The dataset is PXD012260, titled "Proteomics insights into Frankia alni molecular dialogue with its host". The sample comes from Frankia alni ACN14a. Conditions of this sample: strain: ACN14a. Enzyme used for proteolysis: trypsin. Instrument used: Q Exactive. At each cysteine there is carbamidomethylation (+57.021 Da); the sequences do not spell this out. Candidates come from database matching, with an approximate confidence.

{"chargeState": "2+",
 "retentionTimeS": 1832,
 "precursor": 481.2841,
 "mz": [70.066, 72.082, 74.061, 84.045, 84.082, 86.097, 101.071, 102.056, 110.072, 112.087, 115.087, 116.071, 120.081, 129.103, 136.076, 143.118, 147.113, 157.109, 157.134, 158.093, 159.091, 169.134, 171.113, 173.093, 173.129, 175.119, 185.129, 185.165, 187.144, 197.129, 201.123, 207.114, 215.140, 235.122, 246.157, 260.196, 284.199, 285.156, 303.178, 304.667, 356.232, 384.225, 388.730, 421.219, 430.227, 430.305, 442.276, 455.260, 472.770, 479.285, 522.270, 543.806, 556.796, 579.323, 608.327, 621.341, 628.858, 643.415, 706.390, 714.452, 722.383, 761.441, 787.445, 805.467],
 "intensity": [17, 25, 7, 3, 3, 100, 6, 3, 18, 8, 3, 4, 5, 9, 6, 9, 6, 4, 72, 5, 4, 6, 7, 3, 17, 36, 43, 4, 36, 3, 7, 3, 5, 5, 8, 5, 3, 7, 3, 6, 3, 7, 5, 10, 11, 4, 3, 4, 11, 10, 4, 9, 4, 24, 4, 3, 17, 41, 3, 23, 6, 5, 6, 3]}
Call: RVVFGLDR (confidence 60%)
Precursor neutral mass: 960.554 Da
Annotation: {"72.08": "V immonium", "86.10": "L/I immonium", "112.09": "R-NH3 immonium", "120.08": "F immonium", "157.11": "y1-H2O", "158.09": "y1-NH3", "175.12": "y1", "472.77": "precursor-NH3++", "706.39": "y6", "787.45": "b7", "805.47": "y7"}